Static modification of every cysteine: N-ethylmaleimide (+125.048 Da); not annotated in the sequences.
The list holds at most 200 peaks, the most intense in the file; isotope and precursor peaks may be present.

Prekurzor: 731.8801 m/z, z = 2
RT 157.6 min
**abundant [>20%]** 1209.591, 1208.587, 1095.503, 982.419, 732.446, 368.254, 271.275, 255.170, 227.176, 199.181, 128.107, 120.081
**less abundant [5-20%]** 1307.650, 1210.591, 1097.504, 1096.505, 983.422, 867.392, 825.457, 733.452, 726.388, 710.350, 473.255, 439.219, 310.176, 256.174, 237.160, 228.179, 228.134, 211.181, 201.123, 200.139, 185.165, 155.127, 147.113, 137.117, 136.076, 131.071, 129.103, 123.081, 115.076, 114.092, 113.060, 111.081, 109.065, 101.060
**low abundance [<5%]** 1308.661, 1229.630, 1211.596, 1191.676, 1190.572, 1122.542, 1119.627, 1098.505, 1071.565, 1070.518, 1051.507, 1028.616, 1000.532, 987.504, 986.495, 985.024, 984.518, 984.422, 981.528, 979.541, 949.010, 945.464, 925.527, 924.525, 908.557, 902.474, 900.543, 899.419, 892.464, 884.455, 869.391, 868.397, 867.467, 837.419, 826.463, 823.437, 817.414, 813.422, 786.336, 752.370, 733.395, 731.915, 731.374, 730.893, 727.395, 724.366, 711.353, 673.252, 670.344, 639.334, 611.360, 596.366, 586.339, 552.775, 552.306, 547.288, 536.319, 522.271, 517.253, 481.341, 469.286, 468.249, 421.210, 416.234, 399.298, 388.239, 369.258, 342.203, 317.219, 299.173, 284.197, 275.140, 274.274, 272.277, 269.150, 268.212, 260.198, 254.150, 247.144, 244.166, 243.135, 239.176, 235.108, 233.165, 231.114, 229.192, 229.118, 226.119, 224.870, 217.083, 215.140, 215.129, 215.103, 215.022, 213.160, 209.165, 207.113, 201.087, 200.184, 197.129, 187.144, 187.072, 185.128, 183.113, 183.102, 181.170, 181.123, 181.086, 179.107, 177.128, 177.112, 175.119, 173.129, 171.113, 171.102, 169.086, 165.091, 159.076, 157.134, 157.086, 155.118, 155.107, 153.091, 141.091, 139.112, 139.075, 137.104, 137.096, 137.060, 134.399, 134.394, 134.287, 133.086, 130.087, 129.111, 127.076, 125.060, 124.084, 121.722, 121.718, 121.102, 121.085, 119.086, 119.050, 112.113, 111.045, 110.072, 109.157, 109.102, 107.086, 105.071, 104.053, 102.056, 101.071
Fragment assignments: 147.113 -> y1, 310.176 -> y2, 439.219 -> y3, 552.306 -> y4, 639.334 -> y5, 867.392 -> y6, 982.419 -> y7, 1095.503 -> y8, 1208.587 -> y9, 1307.650 -> y10, 255.170 -> b2, 368.254 -> b3, 481.341 -> b4, 596.366 -> b5, 129.103 -> y1-H2O, 130.087 -> y1-NH3, 421.210 -> y3-H2O, 1190.572 -> y9-H2O, 237.160 -> b2-H2O, 128.107 -> a1, 227.176 -> a2, 173.129 -> internal SL-CO, 183.113 -> internal SL-H2O, 185.165 -> internal VL-CO, 201.123 -> internal SL, 213.160 -> internal VL, 215.140 -> internal LE-CO, 229.118 -> internal LD, 243.135 -> internal LE, 342.203 -> internal LLD, 102.056 -> imm. E, 136.076 -> imm. Y, 129.111 -> a1+i, 228.179 -> a2+i, 256.174 -> b2+i, 369.258 -> b3+i, 868.397 -> y6+i, 983.422 -> y7+i, 984.422 -> y7+2i, 1096.505 -> y8+i, 1097.504 -> y8+2i, 1098.505 -> y8+3i, 1209.591 -> y9+i, 1210.591 -> y9+2i, 1211.596 -> y9+3i, 1308.661 -> y10+i
Peptide call: [+42.0106]-IVLLDCSLEYK (likely, 70%)
Measured neutral mass: 1461.746 Da

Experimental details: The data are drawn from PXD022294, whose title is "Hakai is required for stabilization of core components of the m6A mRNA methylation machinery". Organism: Drosophila melanogaster. Recorded for this sample: strain: S2R+; material: cells; silac mix: Hakai knockdown (heavy) vs lacZ control knockdown (light), forward. Proteolytic enzyme: trypsin. Mass spectrometer Q Exactive Plus, fragmentation HCD.